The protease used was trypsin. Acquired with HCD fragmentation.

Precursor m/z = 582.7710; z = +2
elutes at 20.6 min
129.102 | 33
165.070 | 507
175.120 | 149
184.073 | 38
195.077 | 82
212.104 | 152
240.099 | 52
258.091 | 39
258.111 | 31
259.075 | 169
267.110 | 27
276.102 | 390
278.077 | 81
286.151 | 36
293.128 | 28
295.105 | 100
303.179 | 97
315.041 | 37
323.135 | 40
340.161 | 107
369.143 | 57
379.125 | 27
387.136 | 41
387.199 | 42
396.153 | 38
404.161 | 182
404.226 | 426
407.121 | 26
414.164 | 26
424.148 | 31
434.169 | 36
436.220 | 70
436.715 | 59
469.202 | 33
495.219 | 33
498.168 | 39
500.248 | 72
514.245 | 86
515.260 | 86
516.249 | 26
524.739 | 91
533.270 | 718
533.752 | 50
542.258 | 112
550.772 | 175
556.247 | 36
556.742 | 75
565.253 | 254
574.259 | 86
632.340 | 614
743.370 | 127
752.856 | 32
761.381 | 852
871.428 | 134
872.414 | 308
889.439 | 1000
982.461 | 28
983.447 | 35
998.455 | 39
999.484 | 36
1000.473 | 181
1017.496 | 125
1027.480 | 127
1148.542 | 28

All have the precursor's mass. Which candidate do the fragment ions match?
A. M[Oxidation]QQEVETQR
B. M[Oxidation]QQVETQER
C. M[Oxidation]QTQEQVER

M[Oxidation]QQEVETQR, listed as A.

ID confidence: very high
Annotation:
y1 175.120
b2-CH4SO 212.104
internal QE-H2O 240.099
b2-H2O 258.091
internal QE 258.111
b2-NH3 259.075
b2 276.102
y2-NH3 286.151
y2 303.179
b3-CH4SO 340.161
b3-NH3 387.136
y3-NH3 387.199
b3 404.161
y3 404.226
y7-H2O^2 436.220
y7-NH3^2 436.715
y8-H2O^2 500.248
y4-H2O 515.260
y4 533.270
precursor-CH4SO^2 550.772
precursor-NH3^2 574.259
y5 632.340
y6-H2O 743.370
y6 761.381
y7-H2O 871.428
y7-NH3 872.414
y7 889.439
y8-H2O 999.484
y8-NH3 1000.473
y8 1017.496